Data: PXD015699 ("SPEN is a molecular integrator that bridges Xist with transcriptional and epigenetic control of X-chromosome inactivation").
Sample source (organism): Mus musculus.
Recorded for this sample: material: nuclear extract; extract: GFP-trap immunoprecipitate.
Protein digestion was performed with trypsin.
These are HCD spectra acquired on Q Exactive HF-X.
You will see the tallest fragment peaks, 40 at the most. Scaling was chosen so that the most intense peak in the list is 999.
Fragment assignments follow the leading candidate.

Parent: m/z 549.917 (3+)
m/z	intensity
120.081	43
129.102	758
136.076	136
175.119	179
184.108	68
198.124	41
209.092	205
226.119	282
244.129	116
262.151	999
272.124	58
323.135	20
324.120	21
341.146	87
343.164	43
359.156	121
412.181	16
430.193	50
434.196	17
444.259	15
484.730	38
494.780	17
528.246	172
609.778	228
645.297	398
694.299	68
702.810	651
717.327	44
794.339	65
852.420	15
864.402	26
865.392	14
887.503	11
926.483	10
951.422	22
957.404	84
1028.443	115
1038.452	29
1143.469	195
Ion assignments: 175.119 is y1 | 262.151 is y2 | 434.196 is y4 | 484.730 is y9++ | 528.246 is y10++ | 609.778 is y11++ | 645.297 is y12++ | 702.810 is y13++ | 244.129 is b2 | 359.156 is b3 | 430.193 is b4 | 209.092 is y4-NH3++ | 717.327 is y7-NH3 | 864.402 is y8-NH3 | 951.422 is y9-NH3 | 1038.452 is y10-NH3 | 694.299 is y13-NH3++ | 226.119 is b2-H2O | 341.146 is b3-H2O | 412.181 is b4-H2O | 120.081 is imm(F) | 136.076 is imm(Y)
Best hit: DKDAYSSFGSRGDSR
Estimated confidence: 0.99
Next best: none
Mods: none | Formula: C67H102N22O27 | Explained intensity: 72% | Bond coverage: 8 of 14 | Protein: ATP-dependent RNA helicase DDX3X (Ddx3x, Q62167) | Taxon: Mus musculus | Precursor neutral mass: 1646.729 Da